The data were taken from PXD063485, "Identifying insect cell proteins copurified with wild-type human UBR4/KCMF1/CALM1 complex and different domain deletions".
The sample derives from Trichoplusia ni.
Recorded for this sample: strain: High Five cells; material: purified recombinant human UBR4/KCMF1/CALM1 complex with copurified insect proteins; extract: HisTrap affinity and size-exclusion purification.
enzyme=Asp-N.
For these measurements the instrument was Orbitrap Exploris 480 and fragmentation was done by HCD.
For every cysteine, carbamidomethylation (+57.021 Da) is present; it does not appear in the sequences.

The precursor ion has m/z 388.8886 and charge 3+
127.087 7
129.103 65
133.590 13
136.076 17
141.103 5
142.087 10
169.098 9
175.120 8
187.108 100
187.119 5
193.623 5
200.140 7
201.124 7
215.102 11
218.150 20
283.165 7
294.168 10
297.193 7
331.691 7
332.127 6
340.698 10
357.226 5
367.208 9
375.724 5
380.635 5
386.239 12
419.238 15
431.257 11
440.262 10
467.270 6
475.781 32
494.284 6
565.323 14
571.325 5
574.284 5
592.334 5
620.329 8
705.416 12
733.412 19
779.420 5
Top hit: DVLSRHAPAKA 0.99
PTMs: none; Chemical formula: C50H85N17O15; Precursor error: +2.5 ppm; Explained intensity: 57%; Bond coverage: 6 of 10; Protein's organism: Trichoplusia ni
Assignments: a2 at 187.108, y9²⁺ at 475.781, y2 at 218.150, y7-NH3 at 733.412, y8²⁺ at 419.238, y4 at 386.239, b2 at 215.102, RH internal at 294.168, y7-NH3²⁺ at 367.208, AP internal at 169.098, y2-NH3 at 201.124, PAK internal at 297.193, y2-H2O at 200.140, y9-NH3²⁺ at 467.270, LSRH internal at 494.284, b5 at 571.325, y7²⁺ at 375.724, y4²⁺ at 193.623, b7 at 779.420, LSR internal at 357.226, AP-CO internal at 141.103